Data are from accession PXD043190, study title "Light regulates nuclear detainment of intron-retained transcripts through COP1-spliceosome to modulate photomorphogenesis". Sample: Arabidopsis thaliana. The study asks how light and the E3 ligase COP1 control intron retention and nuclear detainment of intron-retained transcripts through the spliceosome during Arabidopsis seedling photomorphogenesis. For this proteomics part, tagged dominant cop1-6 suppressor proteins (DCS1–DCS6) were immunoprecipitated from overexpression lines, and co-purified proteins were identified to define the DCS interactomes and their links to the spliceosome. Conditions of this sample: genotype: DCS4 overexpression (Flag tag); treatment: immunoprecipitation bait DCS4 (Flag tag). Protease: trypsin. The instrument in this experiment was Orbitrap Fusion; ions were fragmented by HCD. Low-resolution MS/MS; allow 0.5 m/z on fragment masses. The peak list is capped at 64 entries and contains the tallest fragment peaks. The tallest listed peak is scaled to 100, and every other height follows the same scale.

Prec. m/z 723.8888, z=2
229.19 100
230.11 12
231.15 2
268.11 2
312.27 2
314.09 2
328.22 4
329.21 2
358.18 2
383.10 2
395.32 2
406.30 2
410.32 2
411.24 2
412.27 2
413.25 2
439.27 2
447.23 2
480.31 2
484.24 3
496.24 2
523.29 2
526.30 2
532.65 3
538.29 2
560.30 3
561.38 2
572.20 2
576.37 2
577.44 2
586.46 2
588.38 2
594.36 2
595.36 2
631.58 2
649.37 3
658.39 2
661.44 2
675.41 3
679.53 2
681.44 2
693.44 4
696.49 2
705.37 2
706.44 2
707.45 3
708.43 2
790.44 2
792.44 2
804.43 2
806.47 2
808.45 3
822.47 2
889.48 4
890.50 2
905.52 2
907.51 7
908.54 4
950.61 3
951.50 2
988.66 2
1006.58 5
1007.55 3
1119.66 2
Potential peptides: {"VDVSTFEEVLVPI": 0.99}
Modifications: none
Formula: C67H107N13O22
Mass error: -1.6 ppm
Matched intensity: 54%
Precursor neutral mass: 1445.763 Da
Order taken from the database: V1-V3, S4-F6, P12-I13
Identified fragments: 229.19 y2, 314.09 b3, 328.22 y3, 484.24 b5-H2O, 649.37 b6, 889.48 b8-H2O, 890.50 b8-H2O isotope, 907.51 b8, 908.54 b8 isotope, 1006.58 b9, 1007.55 b9 isotope, 1119.66 b10